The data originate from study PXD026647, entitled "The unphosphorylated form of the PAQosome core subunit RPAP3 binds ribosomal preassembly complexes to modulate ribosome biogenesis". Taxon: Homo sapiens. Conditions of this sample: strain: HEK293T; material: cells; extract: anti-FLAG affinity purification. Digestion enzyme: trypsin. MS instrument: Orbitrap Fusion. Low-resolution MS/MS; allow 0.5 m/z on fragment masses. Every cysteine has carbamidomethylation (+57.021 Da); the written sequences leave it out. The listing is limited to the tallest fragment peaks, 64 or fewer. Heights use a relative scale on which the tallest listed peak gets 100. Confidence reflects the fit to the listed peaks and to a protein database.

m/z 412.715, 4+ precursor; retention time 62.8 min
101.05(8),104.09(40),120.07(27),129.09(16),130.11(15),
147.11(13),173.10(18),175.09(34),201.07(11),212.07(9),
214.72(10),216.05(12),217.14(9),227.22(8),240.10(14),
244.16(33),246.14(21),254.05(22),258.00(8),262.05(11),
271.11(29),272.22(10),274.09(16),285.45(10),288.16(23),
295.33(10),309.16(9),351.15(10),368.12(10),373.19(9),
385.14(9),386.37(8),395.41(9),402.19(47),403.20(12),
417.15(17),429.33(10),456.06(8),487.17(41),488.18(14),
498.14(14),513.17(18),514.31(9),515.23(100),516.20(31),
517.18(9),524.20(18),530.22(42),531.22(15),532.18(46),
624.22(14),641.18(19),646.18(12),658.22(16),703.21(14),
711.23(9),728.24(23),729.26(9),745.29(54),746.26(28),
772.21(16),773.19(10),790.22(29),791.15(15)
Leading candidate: NRPFMGSISQQNIR, very strong
Formula: C69H114N24O21S
Backbone bonds with an ion: 12 of 13
Protein: PIH1 domain-containing protein 1 (PIH1D1, Q9NWS0)
Position in protein: 167-180
Organism: Homo sapiens
Order not fixed by the main ion series: N1-R2
Interpreted peaks:
101.05(8) ?,104.09(40) immonium M,120.07(27) immonium F,129.09(16) ?,130.11(15) ?,
147.11(13) ?,173.10(18) ?,175.09(34) y1+,201.07(11) ?,212.07(9) ?,
214.72(10) ?,216.05(12) ?,217.14(9) ?,227.22(8) ?,240.10(14) ?,
244.16(33) ?,246.14(21) ?,254.05(22) b2-NH3+,258.00(8) ?,262.05(11) ?,
271.11(29) b2+,272.22(10) ?,274.09(16) ?,285.45(10) ?,288.16(23) y2+,
295.33(10) ?,309.16(9) ?,351.15(10) b3-NH3+,368.12(10) b3+,373.19(9) ?,
385.14(9) y3-NH3+,386.37(8) ?,395.41(9) ?,402.19(47) y3+,403.20(12) y3+ isotope,
417.15(17) ?,429.33(10) ?,456.06(8) ?,487.17(41) ?,488.18(14) ?,
498.14(14) ?,513.17(18) ?,514.31(9) ?,515.23(100) b4+,516.20(31) b4+ isotope,
517.18(9) ?,524.20(18) ?,530.22(42) y4+,531.22(15) y4+ isotope,532.18(46) ?,
624.22(14) b11++,641.18(19) ?,646.18(12) b5+,658.22(16) y5+,703.21(14) b6+,
711.23(9) ?,728.24(23) ?,729.26(9) ?,745.29(54) y6+,746.26(28) y6+ isotope,
772.21(16) ?,773.19(10) ?,790.22(29) b7+,791.15(15) b7+ isotope